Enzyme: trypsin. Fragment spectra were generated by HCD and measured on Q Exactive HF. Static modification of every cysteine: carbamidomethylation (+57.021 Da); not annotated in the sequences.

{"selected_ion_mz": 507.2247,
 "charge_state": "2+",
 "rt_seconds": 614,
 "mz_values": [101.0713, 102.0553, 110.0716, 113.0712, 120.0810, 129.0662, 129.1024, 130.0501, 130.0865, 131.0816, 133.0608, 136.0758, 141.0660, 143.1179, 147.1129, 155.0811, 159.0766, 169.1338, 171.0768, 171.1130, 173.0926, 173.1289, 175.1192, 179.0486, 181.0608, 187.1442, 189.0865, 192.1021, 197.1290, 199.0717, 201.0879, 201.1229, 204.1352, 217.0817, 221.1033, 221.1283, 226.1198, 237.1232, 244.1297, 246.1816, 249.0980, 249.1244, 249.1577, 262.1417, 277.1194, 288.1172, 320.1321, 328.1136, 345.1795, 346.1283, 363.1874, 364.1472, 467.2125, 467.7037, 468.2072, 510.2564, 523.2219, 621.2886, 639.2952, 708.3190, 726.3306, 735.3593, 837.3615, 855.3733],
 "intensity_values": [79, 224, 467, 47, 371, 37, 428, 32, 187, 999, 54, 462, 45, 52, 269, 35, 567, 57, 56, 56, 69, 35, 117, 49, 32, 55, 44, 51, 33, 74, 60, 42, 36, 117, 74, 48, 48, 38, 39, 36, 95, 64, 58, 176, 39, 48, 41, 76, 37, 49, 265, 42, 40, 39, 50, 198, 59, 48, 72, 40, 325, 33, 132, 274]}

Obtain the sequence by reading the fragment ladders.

With m/z 507.2247 and charge 2+, the precursor has a neutral mass of 1012.435 Da.

With water plus a proton (19.018) as the starting point, the y ladder from the C-terminus reads:
y1 147.1129: +128.0951 = K
y2 262.1417: +115.0288 = D
y3 363.1874: +101.0457 = T
y4 510.2564: +147.0690 = F
y5 639.2952: +129.0388 = E
y6 726.3306: +87.0354 = S
y7 855.3733: +129.0427 = E
From the final y ion to the whole peptide (MH+): 158.07 = a mass that would fit A + S, or G + T

For the b series, read from the N-terminus and start from a proton (1.007):
b2 159.0766: +158.0693 = a mass that would fit A + S, or G + T
b3 288.1172: +129.0406 = E

These steps get as far as [158.0693 Da]ESEFTDK, leaving the gaps open.

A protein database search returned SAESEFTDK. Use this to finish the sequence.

158.0693: SA, 158.069 by calculation
Calculated mass 1012.435 Da; observed 1012.435 Da.

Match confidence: very high
Peak annotations:
102.0553 Imm-E
120.0810 Imm-F
129.1024 y1-18
130.0865 y1-17
131.0816 a2
141.0660 b2-18
147.1129 y1
159.0766 b2
173.0926 int. AE-28
189.0865 int. ES-28
199.0717 int. ES-18
201.0879 int. AE
217.0817 int. ES
221.1283 int. FT-28
244.1297 y2-18
249.1244 int. FT
262.1417 y2
277.1194 int. EF
288.1172 b3
345.1795 y3-18
363.1874 y3
510.2564 y4
621.2886 y5-18
639.2952 y5
708.3190 y6-18
726.3306 y6
837.3615 y7-18
855.3733 y7